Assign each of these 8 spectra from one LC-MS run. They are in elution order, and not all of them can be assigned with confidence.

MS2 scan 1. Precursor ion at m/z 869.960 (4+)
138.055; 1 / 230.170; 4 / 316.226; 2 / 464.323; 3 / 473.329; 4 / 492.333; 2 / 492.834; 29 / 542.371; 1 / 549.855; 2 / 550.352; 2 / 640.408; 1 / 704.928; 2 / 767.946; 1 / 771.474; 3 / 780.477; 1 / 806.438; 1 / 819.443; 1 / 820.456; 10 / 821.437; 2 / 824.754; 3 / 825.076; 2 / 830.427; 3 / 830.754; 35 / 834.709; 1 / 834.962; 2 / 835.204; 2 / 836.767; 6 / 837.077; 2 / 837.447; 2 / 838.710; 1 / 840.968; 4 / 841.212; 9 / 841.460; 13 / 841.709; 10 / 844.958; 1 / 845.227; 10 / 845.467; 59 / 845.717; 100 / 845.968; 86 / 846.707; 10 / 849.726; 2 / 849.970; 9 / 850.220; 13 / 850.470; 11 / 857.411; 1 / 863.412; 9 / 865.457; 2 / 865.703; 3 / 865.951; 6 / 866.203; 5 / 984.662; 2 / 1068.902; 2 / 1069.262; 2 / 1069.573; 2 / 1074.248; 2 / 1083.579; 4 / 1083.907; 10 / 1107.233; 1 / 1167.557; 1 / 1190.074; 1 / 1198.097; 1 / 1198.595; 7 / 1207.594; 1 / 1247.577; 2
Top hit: (tmt)-RRPPK(tmt)GEEGS(ph)EEEETENGPK(tmt)PK(tmt)
Match probability: 75%
Runners-up: (tmt)-RRPPK(tmt)GEEGSEEEET(ph)ENGPK(tmt)PK(tmt) (confidence 15%)
Positional isomers that this scan does not fully resolve.
From protein: RNA polymerase-associated protein CTR9 homolog (Ctr9, Q62018); Location: 961-982
Explained peaks (first sequence):
intact tag	230.170
y4^2	464.323
y2	473.329
y5^2	492.834
b2	542.371
y6^2	549.855
y6^2 13C	550.352
b7^2	640.408
b8^2	704.928
b10-H3PO4^2	767.946
precursor-H3PO4^4	845.467
precursor-H3PO4^4 13C	845.717
precursor-H3PO4^4 13C2	845.968
precursor-H2O^4	865.457
precursor-NH3^4	865.703
precursor-NH3^4 13C	865.951
precursor-NH3^4 13C2	866.203
y5	984.662
b16^2	1190.074
b17-H3PO4^2	1198.097

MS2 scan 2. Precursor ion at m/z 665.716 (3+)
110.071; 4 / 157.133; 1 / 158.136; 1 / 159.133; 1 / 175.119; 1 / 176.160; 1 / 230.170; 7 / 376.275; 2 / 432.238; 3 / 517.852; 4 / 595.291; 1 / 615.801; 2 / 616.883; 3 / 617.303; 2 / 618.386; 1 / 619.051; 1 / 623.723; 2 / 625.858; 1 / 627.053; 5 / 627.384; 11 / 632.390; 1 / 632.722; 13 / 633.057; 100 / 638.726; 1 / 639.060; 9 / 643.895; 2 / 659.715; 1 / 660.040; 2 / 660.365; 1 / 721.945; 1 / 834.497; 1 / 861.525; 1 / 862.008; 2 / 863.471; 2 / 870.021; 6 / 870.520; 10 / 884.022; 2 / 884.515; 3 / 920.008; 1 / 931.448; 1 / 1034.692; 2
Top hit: (tmt)-VGS(ph)RHDSTLK(tmt)K(tmt)
Match probability: 90%
Runners-up: none in contention
From protein: Monocarboxylate transporter 2 (Slc16a7, O70451); Location: 212-222
Explained peaks:
immonium H	110.071
intact tag	230.170
y1	376.275
b6-H3PO4^2	432.238
y5^2	517.852
precursor-H3PO4^3	633.057
y7^2	643.895
precursor-H2O^3	659.715
precursor-NH3^3	660.040
y8^2	721.945
b6-H3PO4	863.471
y5	1034.692

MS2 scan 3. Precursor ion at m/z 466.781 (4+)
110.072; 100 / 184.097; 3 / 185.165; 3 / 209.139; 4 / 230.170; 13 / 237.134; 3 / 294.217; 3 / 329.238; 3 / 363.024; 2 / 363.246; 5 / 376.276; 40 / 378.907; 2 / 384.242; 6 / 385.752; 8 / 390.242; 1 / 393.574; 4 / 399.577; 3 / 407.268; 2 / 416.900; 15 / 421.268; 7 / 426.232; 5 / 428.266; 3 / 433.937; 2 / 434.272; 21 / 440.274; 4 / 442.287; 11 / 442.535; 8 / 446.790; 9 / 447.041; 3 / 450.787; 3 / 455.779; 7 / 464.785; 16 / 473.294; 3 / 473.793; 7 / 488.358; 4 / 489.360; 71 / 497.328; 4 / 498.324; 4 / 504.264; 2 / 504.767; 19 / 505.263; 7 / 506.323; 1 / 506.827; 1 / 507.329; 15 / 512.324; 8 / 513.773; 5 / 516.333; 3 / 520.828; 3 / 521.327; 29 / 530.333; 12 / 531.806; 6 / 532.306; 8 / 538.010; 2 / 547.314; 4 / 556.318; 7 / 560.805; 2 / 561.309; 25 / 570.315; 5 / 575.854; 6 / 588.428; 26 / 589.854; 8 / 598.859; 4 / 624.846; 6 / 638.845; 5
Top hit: (tmt)-K(tmt)NS(ph)ASLHVLK(tmt)
Match probability: 98%
Runners-up: none in contention
From protein: Solute carrier organic anion transporter family member 1B2 (Slco1b2, Q9JJL3); Location: 286-295
Explained peaks:
immonium H	110.072
int. HV-CO	209.139
intact tag	230.170
int. HV	237.134
b1^2	294.217
y4^2	363.246
y1	376.276
b3-H3PO4^2	385.752
b4-H3PO4^2	421.268
b7^3	426.232
precursor-H3PO4^4	442.287
precursor-H3PO4^4 13C	442.535
b5-H3PO4^2	464.785
y2	489.360
b5-H2O^2	504.767
b5-NH3^2	505.263
b5^2	513.773
b6-H3PO4^2	521.327
b6-H2O^2	561.309
b6^2	570.315
y3	588.428
b7-H3PO4^2	589.854
b7^2	638.845

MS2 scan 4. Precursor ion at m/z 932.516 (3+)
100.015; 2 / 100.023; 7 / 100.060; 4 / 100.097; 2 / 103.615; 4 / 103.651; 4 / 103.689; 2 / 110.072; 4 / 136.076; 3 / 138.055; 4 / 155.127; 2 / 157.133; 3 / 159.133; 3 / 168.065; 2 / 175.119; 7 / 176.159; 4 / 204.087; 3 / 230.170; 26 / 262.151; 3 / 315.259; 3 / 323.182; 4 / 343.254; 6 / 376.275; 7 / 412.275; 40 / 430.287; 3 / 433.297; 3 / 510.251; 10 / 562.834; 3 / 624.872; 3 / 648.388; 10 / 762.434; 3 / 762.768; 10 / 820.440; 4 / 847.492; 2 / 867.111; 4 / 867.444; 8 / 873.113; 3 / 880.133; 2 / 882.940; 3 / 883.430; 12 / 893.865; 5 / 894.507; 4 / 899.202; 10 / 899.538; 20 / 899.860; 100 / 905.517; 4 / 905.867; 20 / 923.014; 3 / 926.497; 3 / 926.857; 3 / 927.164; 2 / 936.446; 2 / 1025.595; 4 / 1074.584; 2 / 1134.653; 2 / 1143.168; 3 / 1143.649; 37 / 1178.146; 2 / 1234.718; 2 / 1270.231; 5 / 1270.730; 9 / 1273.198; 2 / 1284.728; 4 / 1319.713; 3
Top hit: (tmt)-IS(ph)PPVK(tmt)EEEAK(tmt)GDNTGK(tmt)
Match probability: 90%
Runners-up: none in contention
From protein: Zinc finger CCCH domain-containing protein 14 (Zc3h14, Q8BJ05); Location: 408-424
Explained peaks:
intact tag	230.170
a1	315.259
b1	343.254
y1	376.275
b2-H3PO4	412.275
y2	433.297
b2	510.251
y8^2	624.872
y4	648.388
y15^3	762.768
y6	820.440
precursor-H3PO4^3	899.860
b13-H3PO4^2	1025.595
b13^2	1074.584
y15-H2O^2	1134.653
y15^2	1143.649

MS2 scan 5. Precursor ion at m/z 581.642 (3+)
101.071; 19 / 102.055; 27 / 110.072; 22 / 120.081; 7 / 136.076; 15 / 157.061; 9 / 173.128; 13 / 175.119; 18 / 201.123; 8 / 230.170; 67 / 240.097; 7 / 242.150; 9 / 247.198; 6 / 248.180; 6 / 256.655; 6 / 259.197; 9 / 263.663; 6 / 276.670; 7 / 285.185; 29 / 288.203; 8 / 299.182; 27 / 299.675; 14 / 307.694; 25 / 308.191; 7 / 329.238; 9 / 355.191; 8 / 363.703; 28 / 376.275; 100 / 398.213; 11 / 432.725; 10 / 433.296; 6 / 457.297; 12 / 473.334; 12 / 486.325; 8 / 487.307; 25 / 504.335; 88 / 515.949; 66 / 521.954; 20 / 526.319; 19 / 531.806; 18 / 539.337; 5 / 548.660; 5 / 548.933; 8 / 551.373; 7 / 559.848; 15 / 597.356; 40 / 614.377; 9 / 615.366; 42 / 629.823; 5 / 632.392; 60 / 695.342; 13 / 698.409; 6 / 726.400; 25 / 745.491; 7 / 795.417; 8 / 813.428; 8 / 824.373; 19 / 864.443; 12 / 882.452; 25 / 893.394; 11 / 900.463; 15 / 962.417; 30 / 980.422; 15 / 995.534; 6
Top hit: (tmt)-VQS(ph)AESSLQQK(tmt)
Match probability: 99%
Runners-up: none in contention
From protein: RUN and FYVE domain-containing protein 1 (Rufy1, Q8BIJ7); Location: 474-484
Explained peaks:
immonium Q	101.071
immonium E	102.055
int. SL-CO	173.128
int. SL	201.123
intact tag	230.170
int. LQ	242.150
b1	329.238
y1	376.275
b2	457.297
y2-H2O	486.325
y2-NH3	487.307
y2	504.335
b3-H3PO4	526.319
b4-H3PO4	597.356
y3-NH3	615.366
y3	632.392
b5-H3PO4	726.400
b6-H3PO4	813.428
b5	824.373
b6-H2O	893.394
b7-H3PO4	900.463
b7-H2O	980.422

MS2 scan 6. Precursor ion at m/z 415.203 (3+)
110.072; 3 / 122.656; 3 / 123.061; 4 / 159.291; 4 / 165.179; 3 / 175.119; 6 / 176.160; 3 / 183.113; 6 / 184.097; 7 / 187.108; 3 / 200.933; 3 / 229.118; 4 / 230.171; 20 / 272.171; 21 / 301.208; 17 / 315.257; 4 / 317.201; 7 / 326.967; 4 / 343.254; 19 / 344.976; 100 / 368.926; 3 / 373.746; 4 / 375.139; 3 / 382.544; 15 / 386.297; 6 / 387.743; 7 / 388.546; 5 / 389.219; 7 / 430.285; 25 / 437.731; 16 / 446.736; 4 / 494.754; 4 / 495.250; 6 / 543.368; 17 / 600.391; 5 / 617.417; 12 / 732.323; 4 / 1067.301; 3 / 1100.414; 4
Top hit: (tmt)-ISLS(ph)DM(ox)PR
Match probability: 95%
Runners-up: none in contention
From protein: Protein kinase C binding protein 1 (Zmynd8, Q80Y82); Location: 448-455
Explained peaks:
y1	175.119
intact tag	230.171
y2	272.171
a1	315.257
b1	343.254
precursor-H3PO4^3	382.544
b2	430.285
b3	543.368

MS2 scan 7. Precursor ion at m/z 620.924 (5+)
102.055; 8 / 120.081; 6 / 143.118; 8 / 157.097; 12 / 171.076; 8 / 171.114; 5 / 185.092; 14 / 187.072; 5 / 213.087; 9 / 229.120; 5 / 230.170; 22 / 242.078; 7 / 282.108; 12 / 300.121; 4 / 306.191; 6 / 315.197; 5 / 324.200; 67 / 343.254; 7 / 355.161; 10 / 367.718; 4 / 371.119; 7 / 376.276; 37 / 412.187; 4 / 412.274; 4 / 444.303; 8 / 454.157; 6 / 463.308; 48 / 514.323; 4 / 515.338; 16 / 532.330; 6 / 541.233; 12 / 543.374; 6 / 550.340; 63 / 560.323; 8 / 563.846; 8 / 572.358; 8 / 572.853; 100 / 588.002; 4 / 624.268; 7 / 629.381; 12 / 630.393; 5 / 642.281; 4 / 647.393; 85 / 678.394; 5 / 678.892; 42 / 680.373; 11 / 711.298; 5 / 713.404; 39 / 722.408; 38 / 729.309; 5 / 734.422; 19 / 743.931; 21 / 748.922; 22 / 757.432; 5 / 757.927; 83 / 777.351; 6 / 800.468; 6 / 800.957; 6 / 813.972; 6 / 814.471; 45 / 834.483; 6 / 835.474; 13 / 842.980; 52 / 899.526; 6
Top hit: (tmt)-ITVEK(tmt)DPDSALGIS(ph)DGETSPSSK(tmt)
Match probability: 98%
Runners-up: none in contention
From protein: Cordon-bleu protein-like 1 (Cobll1, Q3UMF0); Location: 533-555
Explained peaks:
immonium E	102.055
int. LG-CO	143.118
int. SP-CO	157.097
int. LG	171.114
int. SP	185.092
int. GE	187.072
int. DP	213.087
int. VE	229.120
intact tag	230.170
int. PDS-H2O	282.108
int. PDS	300.121
y4-H2O^2	315.197
y4^2	324.200
b1	343.254
y5^2	367.718
y1	376.276
b2	444.303
y2	463.308
b5^2	515.338
y3-H2O	532.330
b3	543.374
y3	550.340
b6-H2O^2	563.846
b6^2	572.853
y4-H2O	629.381
y4	647.393
b8^2	678.892
b9-H2O^2	713.404
b9^2	722.408
y5	734.422
b10-H2O^2	748.922
b10^2	757.927
b11^2	814.471
y6	835.474
b12^2	842.980
b13^2	899.526

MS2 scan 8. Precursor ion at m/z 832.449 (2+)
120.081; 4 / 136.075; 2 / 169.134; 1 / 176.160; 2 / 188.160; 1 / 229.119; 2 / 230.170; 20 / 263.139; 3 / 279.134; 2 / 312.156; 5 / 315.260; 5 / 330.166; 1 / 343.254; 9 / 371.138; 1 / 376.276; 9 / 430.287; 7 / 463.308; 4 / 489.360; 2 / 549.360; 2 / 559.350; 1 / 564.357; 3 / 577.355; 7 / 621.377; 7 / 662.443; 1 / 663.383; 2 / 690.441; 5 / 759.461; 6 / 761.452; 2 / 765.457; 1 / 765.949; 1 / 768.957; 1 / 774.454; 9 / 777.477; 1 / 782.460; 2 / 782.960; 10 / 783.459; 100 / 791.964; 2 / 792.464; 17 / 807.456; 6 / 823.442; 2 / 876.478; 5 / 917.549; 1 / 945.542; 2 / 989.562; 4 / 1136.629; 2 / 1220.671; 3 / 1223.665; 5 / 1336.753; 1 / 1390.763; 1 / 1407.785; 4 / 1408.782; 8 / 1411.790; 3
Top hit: (tmt)-LSFLS(ph)WGTSK(tmt)
Match probability: 99%
Runners-up: none in contention
From protein: Rhophilin-2 (Rhpn2, Q8BWR8); Location: 638-647
Explained peaks:
immonium F	120.081
intact tag	230.170
a1	315.260
b1	343.254
y1	376.276
b2	430.287
y2	463.308
a3	549.360
b3-H2O	559.350
y3	564.357
b3	577.355
y4	621.377
a4	662.443
b4	690.441
b5-H3PO4	759.461
precursor-H3PO4^2	783.459
y5	807.456
precursor-H2O^2	823.442
y6-H3PO4	876.478
b6-H3PO4	945.542
y7-H3PO4	989.562
y8-H3PO4	1136.629
y9-H3PO4	1223.665

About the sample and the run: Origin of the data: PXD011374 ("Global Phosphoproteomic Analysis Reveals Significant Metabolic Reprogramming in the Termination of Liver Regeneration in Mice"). The sample was taken from Mus musculus. Conditions of this sample: material: liver; extract: phosphopeptides (IMAC enrichment). Protease: trypsin. Fragment spectra were generated by HCD and measured on Q Exactive Plus.